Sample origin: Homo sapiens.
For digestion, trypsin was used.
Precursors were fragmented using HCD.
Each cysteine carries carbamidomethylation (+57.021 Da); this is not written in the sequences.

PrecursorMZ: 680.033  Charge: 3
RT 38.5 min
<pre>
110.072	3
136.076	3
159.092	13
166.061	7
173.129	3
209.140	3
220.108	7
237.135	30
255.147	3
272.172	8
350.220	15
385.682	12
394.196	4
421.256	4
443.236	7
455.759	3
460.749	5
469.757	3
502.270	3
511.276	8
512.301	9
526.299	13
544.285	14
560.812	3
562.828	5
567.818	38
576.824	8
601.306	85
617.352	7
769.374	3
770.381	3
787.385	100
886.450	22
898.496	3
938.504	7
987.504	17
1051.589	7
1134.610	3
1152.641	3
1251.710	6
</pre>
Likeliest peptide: VHLAKSSGSALTVWGTGNPR
Estimated probability: 99%
PTMs: none
Theoretical neutral mass: 2037.0756 Da
Share of listed intensity explained: 88%
Cleavages seen: 11 of 19
Protein's organism: Homo sapiens
Measured neutral mass: 2037.077 Da
Order not fixed by the main ion series: V1-H2, K5-A10, G17-N18, P19-R20
Fragment ions: 787.385 (y7) | 601.306 (y6) | 567.818 (b12-H2O^2+) | 237.135 (b2) | 886.450 (y8) | 987.504 (y9) | 350.220 (b3) | 544.285 (y5) | 159.092 (imm(W)) | 526.299 (b11^2+) | 385.682 (y7-NH3^2+) | 272.172 (y2) | 576.824 (b12^2+) | 617.352 (b13-H2O^2+) | 1051.589 (b11) | 443.236 (y4) | 938.504 (b10) | 1251.710 (b13) | 460.749 (b10-H2O^2+) | 394.196 (y7^2+) | 421.256 (b4) | 1152.641 (b12) | 469.757 (b10^2+) | 255.147 (y2-NH3) | 110.072 (imm(H)) | 769.374 (y7-H2O) | 209.140 (a2)